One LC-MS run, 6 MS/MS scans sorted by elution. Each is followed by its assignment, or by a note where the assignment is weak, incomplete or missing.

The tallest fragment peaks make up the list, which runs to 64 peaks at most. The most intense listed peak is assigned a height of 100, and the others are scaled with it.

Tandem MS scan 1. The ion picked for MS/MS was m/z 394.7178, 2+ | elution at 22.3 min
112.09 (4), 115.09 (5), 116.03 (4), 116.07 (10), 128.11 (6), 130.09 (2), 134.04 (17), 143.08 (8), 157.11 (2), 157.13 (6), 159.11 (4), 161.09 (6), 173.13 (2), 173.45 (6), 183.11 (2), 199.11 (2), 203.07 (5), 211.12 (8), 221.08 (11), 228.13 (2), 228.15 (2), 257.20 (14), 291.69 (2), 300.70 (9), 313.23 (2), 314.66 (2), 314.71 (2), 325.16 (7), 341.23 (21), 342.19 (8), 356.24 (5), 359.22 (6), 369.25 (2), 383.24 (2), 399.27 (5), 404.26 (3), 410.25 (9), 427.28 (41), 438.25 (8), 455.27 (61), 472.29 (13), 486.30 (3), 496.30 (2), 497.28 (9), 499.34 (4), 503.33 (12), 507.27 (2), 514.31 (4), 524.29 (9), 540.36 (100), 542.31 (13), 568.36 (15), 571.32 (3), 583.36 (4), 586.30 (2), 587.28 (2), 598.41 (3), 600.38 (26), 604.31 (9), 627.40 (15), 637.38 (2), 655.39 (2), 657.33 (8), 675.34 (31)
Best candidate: no peptide assigned

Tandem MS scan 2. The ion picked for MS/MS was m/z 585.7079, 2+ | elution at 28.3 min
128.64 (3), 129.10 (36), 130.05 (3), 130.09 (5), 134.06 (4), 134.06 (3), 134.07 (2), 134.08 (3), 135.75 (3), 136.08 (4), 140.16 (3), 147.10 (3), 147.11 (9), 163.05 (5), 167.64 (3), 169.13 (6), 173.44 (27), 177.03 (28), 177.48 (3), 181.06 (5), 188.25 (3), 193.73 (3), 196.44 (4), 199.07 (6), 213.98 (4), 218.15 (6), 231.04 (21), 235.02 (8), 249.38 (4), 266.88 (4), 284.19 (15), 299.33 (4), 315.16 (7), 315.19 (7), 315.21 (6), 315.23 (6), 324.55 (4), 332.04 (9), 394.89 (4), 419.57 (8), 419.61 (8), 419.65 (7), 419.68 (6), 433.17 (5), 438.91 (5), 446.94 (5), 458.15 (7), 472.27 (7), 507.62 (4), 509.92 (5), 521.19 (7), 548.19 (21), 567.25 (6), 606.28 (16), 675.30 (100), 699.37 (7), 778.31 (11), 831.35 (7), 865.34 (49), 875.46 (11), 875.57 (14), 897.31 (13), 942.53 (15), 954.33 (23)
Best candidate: unassigned

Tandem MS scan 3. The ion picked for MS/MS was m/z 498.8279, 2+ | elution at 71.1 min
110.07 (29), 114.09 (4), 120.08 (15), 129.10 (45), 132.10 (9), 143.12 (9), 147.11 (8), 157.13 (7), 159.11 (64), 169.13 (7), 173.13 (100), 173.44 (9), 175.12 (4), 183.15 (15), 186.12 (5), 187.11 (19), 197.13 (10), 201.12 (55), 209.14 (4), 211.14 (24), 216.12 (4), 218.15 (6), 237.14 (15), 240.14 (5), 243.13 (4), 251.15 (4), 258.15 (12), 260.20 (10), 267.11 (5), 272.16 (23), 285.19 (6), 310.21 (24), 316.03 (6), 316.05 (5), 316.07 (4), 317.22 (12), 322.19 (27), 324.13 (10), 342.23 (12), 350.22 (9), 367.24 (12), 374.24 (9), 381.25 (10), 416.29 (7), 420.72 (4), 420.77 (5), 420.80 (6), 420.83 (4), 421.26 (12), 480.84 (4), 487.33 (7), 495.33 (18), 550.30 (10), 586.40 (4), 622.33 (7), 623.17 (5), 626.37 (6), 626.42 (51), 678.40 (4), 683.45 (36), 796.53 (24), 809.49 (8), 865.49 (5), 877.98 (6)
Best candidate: SLLPVLGVAK
Posterior probability: 99%
Modified residues: none
Precursor error: +3.3 ppm
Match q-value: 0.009
Marked peaks:
y1-H2O+ 129.10
y1+ 147.11
a2+ 173.13
b2+ 201.12
y2+ 218.15
internal LPV 310.21
y3+ 317.22
y7++ 342.23
internal PVLG 367.24
y4+ 374.24
y5+ 487.33
y6+ 586.40
y7+ 683.45
y8+ 796.53

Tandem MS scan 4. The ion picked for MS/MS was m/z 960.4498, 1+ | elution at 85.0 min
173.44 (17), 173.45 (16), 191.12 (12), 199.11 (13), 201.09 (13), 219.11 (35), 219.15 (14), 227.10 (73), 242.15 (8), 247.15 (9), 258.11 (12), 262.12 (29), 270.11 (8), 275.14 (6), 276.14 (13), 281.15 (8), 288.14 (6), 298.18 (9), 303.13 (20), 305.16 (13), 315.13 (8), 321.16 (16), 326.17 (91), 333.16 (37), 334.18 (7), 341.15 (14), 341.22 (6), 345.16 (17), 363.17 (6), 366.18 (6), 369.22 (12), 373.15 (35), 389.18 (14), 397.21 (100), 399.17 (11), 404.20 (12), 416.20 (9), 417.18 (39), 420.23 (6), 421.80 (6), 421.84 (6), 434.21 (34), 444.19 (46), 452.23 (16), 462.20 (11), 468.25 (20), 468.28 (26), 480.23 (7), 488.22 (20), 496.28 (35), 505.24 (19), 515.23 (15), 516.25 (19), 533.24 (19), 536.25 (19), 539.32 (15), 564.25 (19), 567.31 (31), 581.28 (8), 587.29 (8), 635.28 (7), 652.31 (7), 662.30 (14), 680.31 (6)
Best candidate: AEGGFAFVY
Posterior probability: 90%
Modified residues: none
Precursor error: +3.8 ppm
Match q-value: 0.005
Marked peaks:
b2+ 201.09
b3+ 258.11
y2+ 281.15
b4+ 315.13
a5+ 434.21
b5-H2O+ 444.19
b5+ 462.20
a6+ 505.24
b6-H2O+ 515.23
b6+ 533.24
a7+ 652.31
b7-H2O+ 662.30
b7+ 680.31

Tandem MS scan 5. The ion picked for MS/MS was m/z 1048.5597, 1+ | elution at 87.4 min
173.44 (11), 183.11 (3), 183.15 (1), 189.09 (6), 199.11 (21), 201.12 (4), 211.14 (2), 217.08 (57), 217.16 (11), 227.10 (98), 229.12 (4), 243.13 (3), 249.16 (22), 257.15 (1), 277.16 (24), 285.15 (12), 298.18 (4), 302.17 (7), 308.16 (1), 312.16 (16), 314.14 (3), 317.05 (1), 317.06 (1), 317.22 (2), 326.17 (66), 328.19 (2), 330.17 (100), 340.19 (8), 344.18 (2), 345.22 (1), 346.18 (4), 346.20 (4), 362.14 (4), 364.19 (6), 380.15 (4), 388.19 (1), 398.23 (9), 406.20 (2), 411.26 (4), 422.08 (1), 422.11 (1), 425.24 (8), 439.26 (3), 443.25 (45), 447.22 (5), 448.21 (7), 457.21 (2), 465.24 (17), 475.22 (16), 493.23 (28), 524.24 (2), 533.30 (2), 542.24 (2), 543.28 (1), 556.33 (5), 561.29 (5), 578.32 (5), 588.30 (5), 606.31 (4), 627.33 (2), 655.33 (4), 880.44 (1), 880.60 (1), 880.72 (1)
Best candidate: SEIYLPEVV
Posterior probability: 95%
Modified residues: none
Precursor error: +3.4 ppm
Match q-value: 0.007
Marked peaks:
internal LP-CO 183.15
a2+ 189.09
internal PE-CO 199.11
internal EV-CO 201.12
internal LP 211.14
b2+ 217.08
y2+ 217.16
internal PE 227.10
internal EV 229.12
internal EI 243.13
internal IY-CO 249.16
internal IY 277.16
a3+ 302.17
internal PEV-H2O 308.16
internal PEV 326.17
y3-H2O+ 328.19
b3+ 330.17
internal LPE 340.19
y3+ 346.20
internal EIY-H2O 388.19
internal EIY 406.20
y4-H2O+ 425.24
internal LPEV 439.26
y4+ 443.25
a4+ 465.24
b4-H2O+ 475.22
b4+ 493.23
y5+ 556.33
a5+ 578.32
b5-H2O+ 588.30
b5+ 606.31

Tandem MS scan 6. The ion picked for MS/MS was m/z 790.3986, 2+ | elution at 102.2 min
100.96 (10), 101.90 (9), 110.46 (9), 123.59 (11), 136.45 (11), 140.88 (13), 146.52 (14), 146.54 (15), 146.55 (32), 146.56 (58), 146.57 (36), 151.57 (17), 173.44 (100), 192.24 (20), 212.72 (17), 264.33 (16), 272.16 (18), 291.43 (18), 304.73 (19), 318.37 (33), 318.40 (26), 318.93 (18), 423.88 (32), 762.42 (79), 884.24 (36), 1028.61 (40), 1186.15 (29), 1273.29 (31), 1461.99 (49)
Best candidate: no peptide assigned

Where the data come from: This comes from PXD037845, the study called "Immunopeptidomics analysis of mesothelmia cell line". The material is from Homo sapiens. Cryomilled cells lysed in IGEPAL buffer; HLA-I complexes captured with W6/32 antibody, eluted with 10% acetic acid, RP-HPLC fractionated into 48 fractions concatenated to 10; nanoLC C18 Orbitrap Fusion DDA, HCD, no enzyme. Protease digestion: not performed. Spectra were acquired on Orbitrap Fusion.